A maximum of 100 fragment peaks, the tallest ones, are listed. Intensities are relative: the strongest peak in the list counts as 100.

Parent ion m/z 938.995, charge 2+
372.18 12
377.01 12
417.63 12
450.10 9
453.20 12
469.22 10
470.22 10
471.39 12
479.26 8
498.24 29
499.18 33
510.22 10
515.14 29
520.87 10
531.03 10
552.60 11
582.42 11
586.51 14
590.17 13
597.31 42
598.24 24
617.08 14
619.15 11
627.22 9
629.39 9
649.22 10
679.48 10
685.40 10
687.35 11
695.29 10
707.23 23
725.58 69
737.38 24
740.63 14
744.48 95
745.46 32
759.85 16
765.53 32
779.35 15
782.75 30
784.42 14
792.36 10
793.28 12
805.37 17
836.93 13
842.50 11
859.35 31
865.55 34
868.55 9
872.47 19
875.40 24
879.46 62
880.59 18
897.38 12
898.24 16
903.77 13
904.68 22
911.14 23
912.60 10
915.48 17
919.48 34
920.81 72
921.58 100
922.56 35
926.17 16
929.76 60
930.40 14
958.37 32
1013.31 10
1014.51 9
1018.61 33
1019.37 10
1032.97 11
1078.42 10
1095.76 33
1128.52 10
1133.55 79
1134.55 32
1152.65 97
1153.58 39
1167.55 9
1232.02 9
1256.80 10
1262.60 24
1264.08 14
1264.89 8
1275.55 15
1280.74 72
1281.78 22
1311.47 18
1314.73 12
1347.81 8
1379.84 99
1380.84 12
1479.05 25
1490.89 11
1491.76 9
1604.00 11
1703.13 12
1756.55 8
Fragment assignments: y(5) = 586.51; y(6) = 687.35; y(7) = 744.48; y(8) = 859.35; y(9) = 958.37; y(10) = 1095.76; y(11) = 1152.65; y(12) = 1280.74; y(13) = 1379.84; y(16)^2+ = 836.93; y(17)^2+ = 865.55; b(5) = 498.24; b(6) = 597.31; b(7) = 725.58; b(9) = 919.48; b(10) = 1018.61; b(11) = 1133.55; b(15) = 1490.89; y(8)-NH3 = 842.50; a(5) = 470.22; precursor-H2O^2+ = 929.76; y(7) iso1 = 745.46; b(11) iso1 = 1134.55; y(11) iso1 = 1153.58; y(12) iso1 = 1281.78; y(13) iso1 = 1380.84; b(15) iso1 = 1491.76
Best candidate: FGGHVVQGHVDGTAQLVR
Reliability: secure, 99%
PTMs: none; Chemical formula: C82H129N27O24; Cleavages seen: 12 of 17; Residues the ladder does not order: G3-V5, A14-Q15, L16-R18

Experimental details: Origin (species): Cutibacterium granulosum DSM 20700. The digestion used trypsin. Spectra from Orbitrap Fusion Lumos, fragmentation method CID. Fragment tolerance: 0.5 m/z.